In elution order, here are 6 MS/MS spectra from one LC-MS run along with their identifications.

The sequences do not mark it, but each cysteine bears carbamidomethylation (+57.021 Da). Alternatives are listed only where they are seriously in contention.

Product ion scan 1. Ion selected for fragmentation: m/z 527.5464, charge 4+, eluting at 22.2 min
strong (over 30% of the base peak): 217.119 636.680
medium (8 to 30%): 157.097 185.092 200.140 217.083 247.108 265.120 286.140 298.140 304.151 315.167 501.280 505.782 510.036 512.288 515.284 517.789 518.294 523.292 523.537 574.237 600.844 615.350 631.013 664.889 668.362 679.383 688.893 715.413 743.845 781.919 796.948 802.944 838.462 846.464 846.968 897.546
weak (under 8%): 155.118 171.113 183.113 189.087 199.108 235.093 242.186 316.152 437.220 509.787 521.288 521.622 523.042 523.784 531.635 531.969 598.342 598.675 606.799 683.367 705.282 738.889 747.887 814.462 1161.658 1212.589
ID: AKDTVYTKGRVM[Oxidation]PVLKSPT
Certainty: 99%
Could also be: none close
Mods: oxidation on M12; Molecular formula: C93H159N25O28S; Bond coverage: 11 of 18; Source protein: Beta-casein (CSN2, P05814); Measured neutral mass: 2106.156 Da
Ions assigned:
int. SP-CO 157.097
b2-NH3 183.113
int. SP 185.092
int. DT-CO 189.087
y2-H2O 199.108
b2 200.140
int. DT 217.083
y2 217.119
int. LK 242.186
int. YT-H2O 247.108
int. YT 265.120
y3-H2O 286.140
b3-NH3 298.140
y3 304.151
b3 315.167
int. DTV 316.152
y18(4+) 509.787
y18(4+) isotope 510.036
b5 515.284
b14(3+) 521.622
prec-H2O(4+) 523.042
prec-NH3(4+) 523.292
prec-NH3(4+) isotope 523.537
prec-NH3(4+) 2nd isotope 523.784
y14(3+) 531.635
y14(3+) isotope 531.969
y16(3+) 598.342
y16(3+) isotope 598.675
y11(2+) 600.844
b17(3+) 631.013
y17(3+) 636.680
y12(2+) 664.889
y18(3+) 679.383
y13(2+) 715.413
b14(2+) 781.919
y14(2+) 796.948
b15(2+) 838.462

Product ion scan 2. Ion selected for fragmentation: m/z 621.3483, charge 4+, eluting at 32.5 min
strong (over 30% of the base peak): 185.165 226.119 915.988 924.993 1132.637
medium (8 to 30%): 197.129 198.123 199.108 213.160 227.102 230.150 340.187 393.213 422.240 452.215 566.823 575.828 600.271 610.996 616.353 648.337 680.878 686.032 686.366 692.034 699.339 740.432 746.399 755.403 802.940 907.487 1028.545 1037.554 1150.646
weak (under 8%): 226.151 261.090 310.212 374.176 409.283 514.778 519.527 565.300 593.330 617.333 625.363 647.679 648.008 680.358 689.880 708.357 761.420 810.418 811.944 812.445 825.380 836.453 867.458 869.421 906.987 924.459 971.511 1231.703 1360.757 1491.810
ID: VLPVPQPEIMEVPKAKDTVYTK
Certainty: 90%
Could also be: none close
Mods: none; Molecular formula: C114H188N26O33S; Bond coverage: 9 of 21; Source protein: Beta-casein (CSN2, P05814); Measured neutral mass: 2481.364 Da
Ions assigned:
a2 185.165
int. PV 197.129
int. PQ-CO 198.123
int. PE-CO 199.108
b2 213.160
int. PQ 226.119
int. PE 227.102
y2-H2O 230.150
int. ME 261.090
b3 310.212
int. PEI 340.187
int. EIM 374.176
y3-H2O 393.213
b4 409.283
int. PVPQ 422.240
int. PQPE 452.215
int. PQPEI 565.300
y10-H2O(2+) 566.823
y10(2+) 575.828
y5-H2O 593.330
int. PEIME 600.271
y11-H2O(2+) 616.353
y11(2+) 625.363
int. PVPQPE 648.337
y12-H2O(2+) 680.878
y12(2+) 689.880
y18(3+) 692.034
int. PEIMEV 699.339
y6-H2O 708.357
y13-H2O(2+) 746.399
y13(2+) 755.403
y14-H2O(2+) 802.940
y14(2+) 811.944
y14(2+) isotope 812.445
y7-H2O 836.453
y15-H2O(2+) 867.458
y8-H2O 907.487
y16-H2O(2+) 915.988
y16(2+) 924.993
y18-H2O(2+) 1028.545
y18(2+) 1037.554
y10-H2O 1132.637
y10 1150.646
y11-H2O 1231.703
y12-H2O 1360.757

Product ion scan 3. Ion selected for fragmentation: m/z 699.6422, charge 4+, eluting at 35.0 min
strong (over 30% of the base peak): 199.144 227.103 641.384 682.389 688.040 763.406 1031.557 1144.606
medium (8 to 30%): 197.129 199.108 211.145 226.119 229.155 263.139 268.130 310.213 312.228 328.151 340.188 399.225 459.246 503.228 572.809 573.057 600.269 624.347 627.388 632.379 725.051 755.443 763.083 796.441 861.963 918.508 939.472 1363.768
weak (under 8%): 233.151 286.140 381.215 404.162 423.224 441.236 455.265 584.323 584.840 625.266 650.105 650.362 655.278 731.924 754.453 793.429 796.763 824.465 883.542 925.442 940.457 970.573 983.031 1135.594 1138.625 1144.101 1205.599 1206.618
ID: VVLPVPQ[Deamidated]PEIMEVPKAKDTVYTKGR
Certainty: 95%
Could also be: none close
Mods: deamidation on Q7; Molecular formula: C127H211N31O37S; Bond coverage: 13 of 24; Source protein: Beta-casein (CSN2, P05814); Measured neutral mass: 2794.540 Da
Ions assigned:
int. PV 197.129
int. PQ[Deamidated]-CO 199.108
b2 199.144
int. LP 211.145
int. PQ[Deamidated] 227.103
int. VY 263.139
int. VLP 310.213
b3 312.228
int. PEI 340.188
int. PVPQ[Deamidated] 423.224
y12(3+) 455.265
int. PEIME 600.269
y5 624.347
y23(4+) 650.105
y23(4+) isotope 650.362
y12(2+) 682.389
y18(3+) 688.040
y13(2+) 731.924
y20(3+) 763.406
y14(2+) 796.441
y7 824.465
y15(2+) 861.963
y16(2+) 918.508
y17(2+) 983.031
y18(2+) 1031.557
y20-H2O(2+) 1135.594
y10 1138.625
y20(2+) 1144.606
y12 1363.768

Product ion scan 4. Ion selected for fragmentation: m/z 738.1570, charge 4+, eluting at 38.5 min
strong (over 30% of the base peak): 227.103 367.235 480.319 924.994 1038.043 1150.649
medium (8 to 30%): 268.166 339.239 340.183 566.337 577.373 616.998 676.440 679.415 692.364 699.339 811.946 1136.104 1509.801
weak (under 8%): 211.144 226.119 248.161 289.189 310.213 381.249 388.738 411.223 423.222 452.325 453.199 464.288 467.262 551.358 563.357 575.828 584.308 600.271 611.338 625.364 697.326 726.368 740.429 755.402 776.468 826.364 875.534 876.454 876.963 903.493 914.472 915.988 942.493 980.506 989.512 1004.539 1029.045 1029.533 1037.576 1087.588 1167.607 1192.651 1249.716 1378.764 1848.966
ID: AQPAVVLPVPQ[Deamidated]PEIMEVPKAKDTVYTK
Certainty: 99%
Could also be: none close
Mods: deamidation on Q11; Molecular formula: C135H221N31O40S; Bond coverage: 16 of 26; Source protein: Beta-casein (CSN2, P05814); Measured neutral mass: 2948.599 Da
Ions assigned:
int. LP 211.144
int. QP 226.119
int. PQ[Deamidated] 227.103
y2 248.161
int. PAV 268.166
int. VLP 310.213
int. PAVV 367.235
y3 411.223
int. PVPQ[Deamidated] 423.222
int. PQ[Deamidated]PE 453.199
b5 467.262
int. PAVVL 480.319
y10(2+) 575.828
int. PAVVLP 577.373
int. PEIME 600.271
y5 611.338
y16(3+) 616.998
y11(2+) 625.364
b7 679.415
y18(3+) 692.364
int. PQ[Deamidated]PEIM 697.326
int. PEIMEV 699.339
y6 726.368
y13(2+) 755.402
b8 776.468
y14(2+) 811.946
b9 875.534
y16-H2O(2+) 915.988
y16(2+) 924.994
y17-H2O(2+) 980.506
y17(2+) 989.512
b19-NH3(2+) 1004.539
y18-H2O(2+) 1029.045
y18-NH3(2+) 1029.533
y18(2+) 1038.043
y20(2+) 1136.104
y10 1150.649
y21(2+) 1192.651
y11 1249.716
y12 1378.764
y13 1509.801
y16 1848.966

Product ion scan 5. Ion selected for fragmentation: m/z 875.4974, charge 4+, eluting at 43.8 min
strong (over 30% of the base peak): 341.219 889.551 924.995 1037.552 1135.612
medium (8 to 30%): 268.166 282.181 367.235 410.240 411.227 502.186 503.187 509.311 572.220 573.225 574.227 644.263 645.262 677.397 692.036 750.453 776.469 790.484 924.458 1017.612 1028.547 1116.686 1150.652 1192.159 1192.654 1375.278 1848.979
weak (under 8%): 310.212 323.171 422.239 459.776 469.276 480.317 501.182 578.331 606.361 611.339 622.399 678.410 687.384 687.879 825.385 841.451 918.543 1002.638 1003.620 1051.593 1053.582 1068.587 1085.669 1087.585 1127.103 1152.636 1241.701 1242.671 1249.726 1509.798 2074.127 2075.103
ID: NILPLAQPAVVLPVPQPEIMEVPKAKDTVYTK
Certainty: 90%
Could also be: none close
Mods: none; Molecular formula: C162H268N38O45S; Bond coverage: 15 of 31; Source protein: Beta-casein (CSN2, P05814); Measured neutral mass: 3497.960 Da
Ions assigned:
int. PAV 268.166
int. PLA 282.181
int. VLP 310.212
int. PQP 323.171
b3 341.219
int. PAVV 367.235
int. PLAQ 410.240
y3 411.227
int. PVPQ 422.239
int. PAVVL 480.317
int. PLAQPA 578.331
y5 611.339
b6 622.399
y18(3+) 692.036
b7 750.453
b9 918.543
y16(2+) 924.995
b10 1017.612
y18-H2O(2+) 1028.547
y18(2+) 1037.552
y9 1053.582
b11 1116.686
y20-NH3(2+) 1127.103
y20(2+) 1135.612
y10 1150.652
y21(2+) 1192.159
y21(2+) isotope 1192.654
y22(2+) 1241.701
y11 1249.726
y25(2+) 1375.278
y13 1509.798
y16 1848.979
y18 2074.127

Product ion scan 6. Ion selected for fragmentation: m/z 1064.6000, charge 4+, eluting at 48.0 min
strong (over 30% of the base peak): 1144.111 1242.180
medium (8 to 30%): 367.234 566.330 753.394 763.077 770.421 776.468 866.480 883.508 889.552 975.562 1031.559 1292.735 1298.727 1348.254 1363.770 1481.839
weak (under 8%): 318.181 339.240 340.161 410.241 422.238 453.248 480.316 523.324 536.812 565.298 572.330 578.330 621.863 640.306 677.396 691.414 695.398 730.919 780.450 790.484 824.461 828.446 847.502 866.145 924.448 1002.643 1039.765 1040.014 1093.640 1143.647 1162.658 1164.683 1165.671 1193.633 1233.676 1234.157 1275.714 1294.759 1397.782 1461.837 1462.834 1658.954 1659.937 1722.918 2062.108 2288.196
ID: GFLPQNILPLAQPAVVLPVPQPEIMEVPKAKDTVYTKGR picked at isotope +1
Certainty: 90%
Could also be: none close
Mods: none; Molecular formula: C197H321N49O53S; Bond coverage: 17 of 38; Source protein: Beta-casein (CSN2, P05814); Measured neutral mass: 4254.371 Da (M+1 peak)
Ions assigned:
b3 318.181
int. PQN 340.161
int. PAVV 367.234
int. PLAQ 410.241
int. PVPQ 422.238
int. LPQN 453.248
int. PAVVL 480.316
int. PQPEI 565.298
int. PQNIL 566.330
int. PLAQPA 578.330
b6-NH3 640.306
b7-NH3 753.394
y20(3+) 763.077
b7 770.421
y7 824.461
y22(3+) 828.446
y23(3+) 866.145
b8-NH3 866.480
b8 883.508
y18(2+) 1031.559
b10 1093.640
y20(2+) 1144.111
b11 1164.683
y21(2+) 1193.633
y22-NH3(2+) 1233.676
y22(2+) 1242.180
b12-NH3 1275.714
b12 1292.735
y23(2+) 1298.727
y24(2+) 1348.254
y12 1363.770
y25(2+) 1397.782
y13 1462.834
y27(2+) 1481.839
b16 1658.954
y15 1722.918
y18 2062.108

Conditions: The sample was obtained from Homo sapiens. Breast milk peptide extracts analysed by HPLC-high resolution MS/MS on a Q Exactive instrument; peptides matched to bovine milk proteins. Recorded for this sample: material: breast milk. The technique used to fragment the peptides was HCD.